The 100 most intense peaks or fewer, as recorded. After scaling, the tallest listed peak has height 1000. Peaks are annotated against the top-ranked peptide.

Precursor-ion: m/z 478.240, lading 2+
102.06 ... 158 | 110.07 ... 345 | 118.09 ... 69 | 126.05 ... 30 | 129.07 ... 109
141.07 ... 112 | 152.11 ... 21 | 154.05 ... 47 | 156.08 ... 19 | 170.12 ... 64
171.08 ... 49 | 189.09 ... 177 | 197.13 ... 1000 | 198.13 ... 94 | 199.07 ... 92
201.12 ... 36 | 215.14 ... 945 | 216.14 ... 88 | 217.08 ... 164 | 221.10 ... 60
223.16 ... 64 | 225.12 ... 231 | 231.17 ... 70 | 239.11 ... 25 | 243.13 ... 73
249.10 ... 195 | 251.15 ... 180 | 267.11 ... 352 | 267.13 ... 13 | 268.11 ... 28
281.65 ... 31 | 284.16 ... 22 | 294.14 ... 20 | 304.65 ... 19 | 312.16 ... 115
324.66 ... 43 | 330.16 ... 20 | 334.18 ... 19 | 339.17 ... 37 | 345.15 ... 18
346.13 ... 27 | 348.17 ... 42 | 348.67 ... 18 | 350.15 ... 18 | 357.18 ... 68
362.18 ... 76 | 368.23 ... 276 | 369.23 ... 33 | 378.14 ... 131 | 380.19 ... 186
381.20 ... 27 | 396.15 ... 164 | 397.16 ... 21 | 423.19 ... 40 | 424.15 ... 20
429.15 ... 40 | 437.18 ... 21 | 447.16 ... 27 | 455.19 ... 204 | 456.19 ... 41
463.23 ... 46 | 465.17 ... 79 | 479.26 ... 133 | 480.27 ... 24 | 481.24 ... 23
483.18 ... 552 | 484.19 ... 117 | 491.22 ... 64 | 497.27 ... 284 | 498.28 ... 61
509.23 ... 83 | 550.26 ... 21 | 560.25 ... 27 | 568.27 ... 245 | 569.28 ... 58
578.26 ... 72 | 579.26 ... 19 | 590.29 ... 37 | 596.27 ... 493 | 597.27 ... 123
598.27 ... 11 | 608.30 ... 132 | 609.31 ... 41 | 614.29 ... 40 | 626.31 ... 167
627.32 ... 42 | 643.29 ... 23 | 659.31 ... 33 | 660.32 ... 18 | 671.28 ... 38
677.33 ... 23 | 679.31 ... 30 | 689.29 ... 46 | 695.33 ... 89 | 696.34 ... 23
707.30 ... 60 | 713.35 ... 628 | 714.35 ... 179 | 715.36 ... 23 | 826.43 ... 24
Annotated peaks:
y1	118.09
y2	231.17
y3	368.23
y4	497.27
y5	626.31
y6	713.35
y6^2	357.18
y7	826.43
b2	243.13
b3	330.16
y4-H2O	479.26
y5-H2O	608.30
y5-H2O^2	304.65
y6-H2O	695.33
y6-H2O^2	348.17
b2-H2O	225.12
b3-H2O	312.16
b6-H2O	707.30
a1	102.06
a2	215.14
SEE internal	346.13
EHL-H2O internal	362.18
EEH-H2O internal	378.14
EHL internal	380.19
EEH internal	396.15
SEEH internal	483.18
EEHL internal	509.23
imm(H)	110.07
a2 13C	216.14
y6-H2O^2 13C	348.67
y3 13C	369.23
EHL internal 13C	381.20
EEH internal 13C	397.16
y4-H2O 13C	480.27
SEEH internal 13C	484.19
y4 13C	498.28
y5-H2O 13C	609.31
y5 13C	627.32
y6-H2O 13C	696.34
y6 13C	714.35
y6 13C2	715.36
First choice: ELSEEHLV [near certain]
Modified residues: none
Elemental formula: C41H66N10O16
Monoisotopic mass: 954.4658 Da
Intensity explained: 53%
Backbone bonds with an ion: 7 of 7
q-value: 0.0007
Protein: Sodium:alanine symporter (CD630_16960, Q186Q3)
Protein positions: 476-483
Taxon: Clostridioides difficile
Residues whose order the peaks leave open: none

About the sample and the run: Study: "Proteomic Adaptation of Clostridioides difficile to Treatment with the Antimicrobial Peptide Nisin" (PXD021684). Source species: Clostridioides difficile 630. Conditions of this sample: strain: 630Δerm; genotype: wild type; material: cells; medium: brain heart infusion; treatment: none (control, before nisin); time: 0 min; extract: membrane fraction; method: Q Exactive, top10 DDA. The enzyme used for digestion was trypsin. The peptide ions were fragmented by HCD.